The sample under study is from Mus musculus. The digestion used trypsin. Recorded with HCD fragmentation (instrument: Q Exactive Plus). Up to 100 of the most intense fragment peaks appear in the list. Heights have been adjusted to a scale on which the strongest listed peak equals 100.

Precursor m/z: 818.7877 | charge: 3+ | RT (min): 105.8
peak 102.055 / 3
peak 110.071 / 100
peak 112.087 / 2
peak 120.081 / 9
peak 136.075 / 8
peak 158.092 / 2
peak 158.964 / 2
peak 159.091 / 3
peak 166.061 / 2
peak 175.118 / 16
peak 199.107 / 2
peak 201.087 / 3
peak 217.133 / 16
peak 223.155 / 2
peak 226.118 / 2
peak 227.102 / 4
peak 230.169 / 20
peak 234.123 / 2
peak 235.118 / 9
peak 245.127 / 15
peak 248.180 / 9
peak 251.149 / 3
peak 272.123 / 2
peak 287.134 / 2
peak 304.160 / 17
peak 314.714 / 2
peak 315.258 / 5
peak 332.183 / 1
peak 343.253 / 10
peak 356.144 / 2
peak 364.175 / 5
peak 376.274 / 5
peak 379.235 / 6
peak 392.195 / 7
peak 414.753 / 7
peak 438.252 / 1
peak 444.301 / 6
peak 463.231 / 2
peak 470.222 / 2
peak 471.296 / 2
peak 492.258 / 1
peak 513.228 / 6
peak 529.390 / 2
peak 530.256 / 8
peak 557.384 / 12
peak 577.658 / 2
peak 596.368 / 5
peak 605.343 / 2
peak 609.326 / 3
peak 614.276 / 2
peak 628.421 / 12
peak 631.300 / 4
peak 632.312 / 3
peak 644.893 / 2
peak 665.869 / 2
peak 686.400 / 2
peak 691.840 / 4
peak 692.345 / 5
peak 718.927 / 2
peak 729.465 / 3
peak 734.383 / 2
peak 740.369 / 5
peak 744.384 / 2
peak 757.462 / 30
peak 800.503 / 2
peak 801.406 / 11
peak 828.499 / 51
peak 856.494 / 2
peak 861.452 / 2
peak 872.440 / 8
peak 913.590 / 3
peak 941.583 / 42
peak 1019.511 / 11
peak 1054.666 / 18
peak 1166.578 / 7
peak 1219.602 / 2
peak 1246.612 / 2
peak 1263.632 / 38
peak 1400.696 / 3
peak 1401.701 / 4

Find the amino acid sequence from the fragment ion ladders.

The 3+ precursor ion, m/z 818.7877, has neutral mass 2453.341 Da.

With water plus a proton (19.018) as the starting point, the y ladder from the C-terminus reads:
y1 175.118: +156.100 = R
y2 304.160: +129.042 = E
y4 530.256: +226.096 = tentatively E + P, order unknown
y5 631.300: +101.044 = T
y6 744.384: +113.084 = L/I
y7 801.406: +57.022 = G
y8 872.440: +71.034 = A
y9 1019.511: +147.071 = F
y10 1166.578: +147.067 = F
y11 1263.632: +97.054 = P
y12 1400.696: +137.064 = H
Subtract the last y ion from the whole peptide (MH+): 1053.65 = a gap, not read here

Reading from the N-terminal end, the b series starts at a proton (1.007):
b1 343.253: +342.246 = L/I with the terminal +229.16
b2 444.301: +101.048 = T
b3 557.384: +113.083 = L/I
b4 628.421: +71.037 = A
b5 757.462: +129.041 = E
b6 828.499: +71.037 = A
b7 941.583: +113.084 = L/I
b8 1054.666: +113.083 = L/I

Putting the steps together: (+229.16)-LTLAEALLHPFFAGLT<gap 226.096>ER. This is not a full sequence. Each L may be isoleucine.

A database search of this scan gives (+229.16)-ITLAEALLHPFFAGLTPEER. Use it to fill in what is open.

226.096: PE, 226.095 by calculation
The peptide's calculated mass is 2453.352 Da.

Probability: 0.99
Peak labels: imm(E) 102.055; imm(H) 110.071; imm(R-17) 112.087; imm(F) 120.081; y1-17 158.092; y1 175.118; int. TP 199.107; int. AE 201.087; int. PF-28 217.133; int. LH-28 223.155; int. PE 227.102; tag ion 230.169; int. HP 235.118; int. PF 245.127; int. LH 251.149; int. AEA 272.123; y2-17 287.134; y2 304.160; a1 315.258; b1 343.253; int. PEE 356.144; int. PFF 392.195; b2 444.301; int. PFFA 463.231; y4-17 513.228; a3 529.390; y4 530.256; b3 557.384; b9^2 596.368; y5-17 614.276; b4 628.421; y5 631.300; b10^2 644.893; y12-18^2 691.840; y12-18^2 M+1 692.345; a5 729.465; y6 744.384; b5 757.462; a6 800.503; y7 801.406; b6 828.499; y8 872.440; a7 913.590; b7 941.583; y9 1019.511; b8 1054.666; y10 1166.578; y11-17 1246.612; y11 1263.632; y12 1400.696; y12 M+1 1401.701